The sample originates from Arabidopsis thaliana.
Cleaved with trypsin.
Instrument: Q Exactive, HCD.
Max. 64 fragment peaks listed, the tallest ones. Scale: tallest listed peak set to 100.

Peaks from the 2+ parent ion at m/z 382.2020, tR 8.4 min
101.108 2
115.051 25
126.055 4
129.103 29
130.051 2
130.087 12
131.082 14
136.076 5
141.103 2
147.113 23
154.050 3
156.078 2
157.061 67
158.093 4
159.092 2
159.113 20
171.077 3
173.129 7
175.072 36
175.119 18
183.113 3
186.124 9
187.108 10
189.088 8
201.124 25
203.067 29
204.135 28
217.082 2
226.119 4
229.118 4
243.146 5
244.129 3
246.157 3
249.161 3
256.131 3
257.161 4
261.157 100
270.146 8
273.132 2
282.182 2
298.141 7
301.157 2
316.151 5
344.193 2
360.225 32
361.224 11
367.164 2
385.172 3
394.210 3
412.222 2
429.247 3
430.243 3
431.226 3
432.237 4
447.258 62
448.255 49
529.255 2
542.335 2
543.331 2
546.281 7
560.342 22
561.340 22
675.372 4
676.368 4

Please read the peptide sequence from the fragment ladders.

The uncharged mass of the precursor at m/z 382.2020 (2+) is 762.389 Da.

y series, reading in from the C-terminus, initial value water plus a proton (19.018):
y1 175.119: +156.101 = R
y3 361.224: +186.105 = a gap, perhaps S + V
y4 448.255: +87.031 = S
y5 561.340: +113.085 = L/I
y6 676.368: +115.028 = D
Beyond the last y ion, up to the whole peptide (MH+): 87.03 = S

b series, N-terminal end first, starting from the mass of a proton (1.007):
b2 203.067: +202.060 = a gap, perhaps A + M, or D + S
b3 316.151: +113.084 = L/I

These steps get as far as SDLS(186.105 Da)R, leaving the gaps open. L is written for L/I.

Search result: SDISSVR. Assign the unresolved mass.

SV weighs 186.100, for the gap of 186.105.
Total: 762.387 Da calculated, 762.389 Da from the precursor.

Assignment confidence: near certain
Peak identities: 158.093 is y1-NH3, 175.072 is a2, 175.119 is y1, 203.067 is b2, 257.161 is y2-NH3, 298.141 is b3-H2O, 316.151 is b3, 344.193 is y3-NH3, 361.224 is y3, 385.172 is b4-H2O, 430.243 is y4-H2O, 431.226 is y4-NH3, 448.255 is y4, 543.331 is y5-H2O, 561.340 is y5, 676.368 is y6